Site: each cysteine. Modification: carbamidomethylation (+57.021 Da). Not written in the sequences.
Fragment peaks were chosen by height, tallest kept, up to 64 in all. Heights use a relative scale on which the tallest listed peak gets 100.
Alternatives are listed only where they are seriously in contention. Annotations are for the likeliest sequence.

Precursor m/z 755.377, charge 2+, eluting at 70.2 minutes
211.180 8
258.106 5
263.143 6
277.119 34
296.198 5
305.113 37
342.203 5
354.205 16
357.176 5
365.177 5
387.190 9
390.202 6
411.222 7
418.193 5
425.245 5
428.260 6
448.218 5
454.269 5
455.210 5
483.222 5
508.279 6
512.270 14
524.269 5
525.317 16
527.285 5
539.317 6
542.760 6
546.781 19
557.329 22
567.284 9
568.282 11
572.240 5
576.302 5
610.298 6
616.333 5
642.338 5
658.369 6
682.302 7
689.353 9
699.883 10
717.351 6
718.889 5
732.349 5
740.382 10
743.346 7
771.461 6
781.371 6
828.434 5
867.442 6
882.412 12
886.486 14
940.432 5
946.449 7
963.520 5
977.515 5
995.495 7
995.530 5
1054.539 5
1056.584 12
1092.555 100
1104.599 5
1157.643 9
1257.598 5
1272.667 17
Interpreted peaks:
- y4, 567.28
- y5 +D, 682.30
- y6 +V, 781.37
- y7 +T, 882.41
- y8 +L, 995.50
- y9 +P, 1092.56
- y9++, 546.78
- b2 +[Acetyl]-DF, 305.11
- b3 +L, 418.19
- b7, 828.43
- y3-NH3, 387.19
- a2, 277.12
- a3, 390.20
- int QE, 258.11
- int PLTVDY, 689.35
Top hit: [Acetyl]-DFLPLTVDYQEK [85%]
Modified residues: acetylation on the N-terminus
Chemical formula: C70H104N14O23
Monoisotopic mass: 1508.7399 Da
Intensity explained: 43%
Bonds covered: 7 of 11
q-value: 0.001
Neutral mass: 1508.739 Da

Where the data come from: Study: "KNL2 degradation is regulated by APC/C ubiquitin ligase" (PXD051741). The sample comes from Arabidopsis thaliana. Sample details: extract: IgG bead affinity purification, in-gel tryptic digest. Cleaved with trypsin. Measured on maXis.